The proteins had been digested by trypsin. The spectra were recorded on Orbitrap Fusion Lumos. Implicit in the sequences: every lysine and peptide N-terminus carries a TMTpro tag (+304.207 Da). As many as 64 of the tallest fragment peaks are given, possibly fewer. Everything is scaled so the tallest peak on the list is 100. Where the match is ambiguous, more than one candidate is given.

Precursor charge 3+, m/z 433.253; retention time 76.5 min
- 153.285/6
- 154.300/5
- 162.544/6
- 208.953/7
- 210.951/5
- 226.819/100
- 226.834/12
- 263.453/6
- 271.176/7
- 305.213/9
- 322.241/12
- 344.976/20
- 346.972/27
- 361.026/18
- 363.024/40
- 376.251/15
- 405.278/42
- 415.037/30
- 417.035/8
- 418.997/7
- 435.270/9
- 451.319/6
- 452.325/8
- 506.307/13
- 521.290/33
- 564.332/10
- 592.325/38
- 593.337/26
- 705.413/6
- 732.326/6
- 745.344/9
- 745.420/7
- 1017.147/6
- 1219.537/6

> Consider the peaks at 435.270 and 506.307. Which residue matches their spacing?
Between the peaks lies a gap of 71.037, matching alanine (A), for which the residue mass is 71.037.

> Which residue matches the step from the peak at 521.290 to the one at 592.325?
For a gap of 71.035, the match is alanine (A), with residue mass 71.037.

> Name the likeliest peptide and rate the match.
SEALSAFLR
Chance of being right: 99%

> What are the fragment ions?
- 435.270: y3+
- 506.307: y4+
- 593.337: y5+
- 521.290: b2+
- 592.325: b3+
- 705.413: b4+
- 271.176: y2-NH3+
- 564.332: a3+
- 305.213: tag ion

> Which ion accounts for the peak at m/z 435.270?
The signal at m/z 435.270 corresponds to y3+, namely the last 3 residues (FLR), charge 1+.

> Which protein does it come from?
Protein translocase subunit SecA (secA, Q6MR29), residues 444 to 452.

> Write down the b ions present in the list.
b2, b3 and b4.